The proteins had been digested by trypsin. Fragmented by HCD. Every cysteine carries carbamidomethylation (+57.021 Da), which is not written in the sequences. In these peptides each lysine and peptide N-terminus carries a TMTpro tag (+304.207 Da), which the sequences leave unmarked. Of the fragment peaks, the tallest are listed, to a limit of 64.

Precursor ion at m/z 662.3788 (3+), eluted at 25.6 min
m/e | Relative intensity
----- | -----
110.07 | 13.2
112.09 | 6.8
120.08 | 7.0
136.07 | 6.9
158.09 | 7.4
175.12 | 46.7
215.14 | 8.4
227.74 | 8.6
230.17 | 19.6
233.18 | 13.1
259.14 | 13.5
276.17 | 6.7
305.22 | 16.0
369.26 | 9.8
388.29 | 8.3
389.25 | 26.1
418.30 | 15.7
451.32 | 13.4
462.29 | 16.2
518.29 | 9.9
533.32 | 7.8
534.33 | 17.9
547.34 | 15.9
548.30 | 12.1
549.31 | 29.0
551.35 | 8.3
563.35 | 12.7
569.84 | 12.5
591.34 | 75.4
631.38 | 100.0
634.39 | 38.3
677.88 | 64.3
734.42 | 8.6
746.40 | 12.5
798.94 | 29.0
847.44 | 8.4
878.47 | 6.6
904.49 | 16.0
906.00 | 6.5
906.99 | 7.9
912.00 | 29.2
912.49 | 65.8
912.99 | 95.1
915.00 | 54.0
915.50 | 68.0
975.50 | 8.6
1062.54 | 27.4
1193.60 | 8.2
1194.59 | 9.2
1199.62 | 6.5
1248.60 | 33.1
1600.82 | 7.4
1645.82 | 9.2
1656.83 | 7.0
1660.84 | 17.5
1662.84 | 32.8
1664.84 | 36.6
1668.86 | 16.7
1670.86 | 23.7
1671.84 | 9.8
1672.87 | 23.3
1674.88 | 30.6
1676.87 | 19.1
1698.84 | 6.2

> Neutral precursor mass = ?
In daltons, 1984.115, from (m/z − 1.00728) × 3.

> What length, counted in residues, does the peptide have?
12 residues in total.

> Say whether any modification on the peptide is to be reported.
No, there is none to report.

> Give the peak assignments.
y1 175.12 | y2 276.17 | y3 389.25 | y4 518.29 | y5 631.38 | y6 746.40 | y7 847.44 | y8 975.50 | y9 1062.54 | y11 1248.60 | b1++ 369.26 | b3++ 462.29 | b5++ 569.84 | b7++ 677.88 | b8++ 734.42 | b9++ 798.94 | b11++ 906.00 | y1-NH3 158.09 | y2-NH3 259.14 | imm R-NH3 112.09 | cleaved tag 305.22

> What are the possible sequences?
KGESQTDIEITR (confidence 0.99)

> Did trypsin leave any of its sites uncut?
1 left uncut: after K1.

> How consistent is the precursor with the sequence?
theoretical_mz=662.3768; error=+3.0 ppm.

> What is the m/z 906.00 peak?
The annotation at m/z 906.00 is b11++, which stands for the first 11 residues (KGESQTDIEIT), charge 2+.